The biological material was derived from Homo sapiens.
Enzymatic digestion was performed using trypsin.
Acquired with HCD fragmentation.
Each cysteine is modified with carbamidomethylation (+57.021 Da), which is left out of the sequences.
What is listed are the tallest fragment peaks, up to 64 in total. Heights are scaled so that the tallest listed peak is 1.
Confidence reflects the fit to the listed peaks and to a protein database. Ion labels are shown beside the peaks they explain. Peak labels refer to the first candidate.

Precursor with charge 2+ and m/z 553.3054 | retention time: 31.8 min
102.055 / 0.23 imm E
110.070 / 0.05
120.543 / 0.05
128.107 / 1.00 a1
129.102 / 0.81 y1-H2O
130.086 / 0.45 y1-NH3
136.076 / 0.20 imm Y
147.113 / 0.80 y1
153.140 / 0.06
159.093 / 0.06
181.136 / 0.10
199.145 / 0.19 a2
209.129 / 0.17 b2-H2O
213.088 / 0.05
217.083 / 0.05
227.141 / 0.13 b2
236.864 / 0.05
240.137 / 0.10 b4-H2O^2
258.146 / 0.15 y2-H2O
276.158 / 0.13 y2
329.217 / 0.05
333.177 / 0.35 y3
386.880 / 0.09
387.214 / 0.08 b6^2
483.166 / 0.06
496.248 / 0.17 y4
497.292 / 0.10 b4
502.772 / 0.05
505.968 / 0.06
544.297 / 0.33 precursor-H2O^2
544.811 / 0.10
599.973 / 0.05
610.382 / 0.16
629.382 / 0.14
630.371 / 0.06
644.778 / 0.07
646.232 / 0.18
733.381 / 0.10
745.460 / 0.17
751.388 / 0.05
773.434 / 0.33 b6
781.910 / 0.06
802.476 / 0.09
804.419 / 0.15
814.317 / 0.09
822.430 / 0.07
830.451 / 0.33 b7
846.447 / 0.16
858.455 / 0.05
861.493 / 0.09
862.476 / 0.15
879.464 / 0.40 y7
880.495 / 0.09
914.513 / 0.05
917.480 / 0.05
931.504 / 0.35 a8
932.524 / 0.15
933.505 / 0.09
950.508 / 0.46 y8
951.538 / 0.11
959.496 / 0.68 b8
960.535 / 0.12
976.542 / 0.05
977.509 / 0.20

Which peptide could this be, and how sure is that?
(ac)-LANRLYGEK (0.99)

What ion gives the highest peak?
mz=128.107; ion=a1; description=the first residue (L), charge 1+, minus CO

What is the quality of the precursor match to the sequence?
The m/z calculates to 553.3037, so the error is +3.2 ppm.

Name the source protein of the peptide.
Leukocyte elastase inhibitor (SERPINB1, P30740), residues 88 to 96.

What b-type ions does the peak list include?
b2, b4, b6, b7 and b8.